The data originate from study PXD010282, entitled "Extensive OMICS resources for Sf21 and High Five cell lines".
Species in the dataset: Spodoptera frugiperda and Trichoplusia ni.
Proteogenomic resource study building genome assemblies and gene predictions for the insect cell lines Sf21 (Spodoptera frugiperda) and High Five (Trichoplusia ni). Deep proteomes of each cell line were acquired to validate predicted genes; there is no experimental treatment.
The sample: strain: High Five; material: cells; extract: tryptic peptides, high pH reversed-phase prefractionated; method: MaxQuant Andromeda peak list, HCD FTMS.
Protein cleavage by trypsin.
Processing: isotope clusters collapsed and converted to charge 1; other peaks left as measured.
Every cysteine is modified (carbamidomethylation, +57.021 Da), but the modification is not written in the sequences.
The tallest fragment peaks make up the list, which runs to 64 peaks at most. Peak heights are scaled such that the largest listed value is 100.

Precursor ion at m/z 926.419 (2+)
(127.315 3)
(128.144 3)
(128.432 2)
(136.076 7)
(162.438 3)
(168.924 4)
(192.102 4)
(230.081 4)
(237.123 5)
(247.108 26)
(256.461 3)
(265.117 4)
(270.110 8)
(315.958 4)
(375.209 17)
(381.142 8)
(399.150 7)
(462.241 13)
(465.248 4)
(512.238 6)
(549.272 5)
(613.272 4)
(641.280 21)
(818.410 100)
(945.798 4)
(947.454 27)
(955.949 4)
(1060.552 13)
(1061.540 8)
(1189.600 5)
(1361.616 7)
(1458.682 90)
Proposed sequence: YTEPGDELEPTASSPMK 0.99
Modifications: none
Molecular formula: C79H122N18O31S
Calculated monoisotopic mass: 1850.8244 Da
Backbone bonds with an ion: 10 of 16
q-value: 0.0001
Measured neutral mass: 1850.823 Da
Order taken from the database: Y1-T2, G5-D6, P10-A12, P15-K17
Fragment annotation:
(127.315 3) "n/a"
(128.144 3) "n/a"
(128.432 2) "n/a"
(136.076 7) "immonium Y"
(162.438 3) "n/a"
(168.924 4) "n/a"
(192.102 4) "n/a"
(230.081 4) "n/a"
(237.123 5) "a2"
(247.108 26) "b2-H2O"
(256.461 3) "n/a"
(265.117 4) "b2"
(270.110 8) "int PGD"
(315.958 4) "n/a"
(375.209 17) "y3"
(381.142 8) "n/a"
(399.150 7) "int EPGD"
(462.241 13) "y4"
(465.248 4) "n/a"
(512.238 6) "int PGDEL"
(549.272 5) "y5"
(613.272 4) "n/a"
(641.280 21) "int PGDELE"
(818.410 100) "y8"
(945.798 4) "n/a"
(947.454 27) "y9"
(955.949 4) "n/a"
(1060.552 13) "y10"
(1061.540 8) "n/a"
(1189.600 5) "y11"
(1361.616 7) "y13"
(1458.682 90) "y14"